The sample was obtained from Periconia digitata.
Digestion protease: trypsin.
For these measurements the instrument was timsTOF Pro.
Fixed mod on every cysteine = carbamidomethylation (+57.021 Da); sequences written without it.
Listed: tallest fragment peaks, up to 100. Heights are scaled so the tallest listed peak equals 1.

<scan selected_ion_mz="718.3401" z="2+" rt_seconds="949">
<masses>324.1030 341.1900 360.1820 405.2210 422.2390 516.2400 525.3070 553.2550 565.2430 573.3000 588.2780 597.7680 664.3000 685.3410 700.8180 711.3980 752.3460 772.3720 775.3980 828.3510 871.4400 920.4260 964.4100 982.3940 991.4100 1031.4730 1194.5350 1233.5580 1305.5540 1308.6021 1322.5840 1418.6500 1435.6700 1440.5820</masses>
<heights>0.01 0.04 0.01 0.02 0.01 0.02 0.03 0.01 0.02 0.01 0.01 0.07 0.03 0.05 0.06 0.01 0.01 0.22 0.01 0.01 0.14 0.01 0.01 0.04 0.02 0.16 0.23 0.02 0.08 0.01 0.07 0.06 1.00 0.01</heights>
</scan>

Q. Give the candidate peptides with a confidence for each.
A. LQYCVSCAIHGK
Certainty: 0.99

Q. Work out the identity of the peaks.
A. 341.1900 y3, 516.2400 y9^2, 525.3070 y5, 565.2430 b4, 597.7680 y10^2, 664.3000 b5, 685.3410 y6, 772.3720 y7, 871.4400 y8, 964.4100 b8-H2O, 982.3940 b8, 1031.4730 y9, 1194.5350 y10, 1305.5540 y11-NH3, 1322.5840 y11, 1435.6700 precursor

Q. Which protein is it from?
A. 40S ribosomal protein S26 (PDIGIT_LOCUS11608, A0A9W4XS02), residues 71 to 82.

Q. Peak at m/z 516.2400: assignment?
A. That's y9^2 at m/z 516.2400, in other words the last 9 residues (CVSCAIHGK), charge 2+.

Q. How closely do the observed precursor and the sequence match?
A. Computed m/z 718.3447, giving -6.4 ppm error.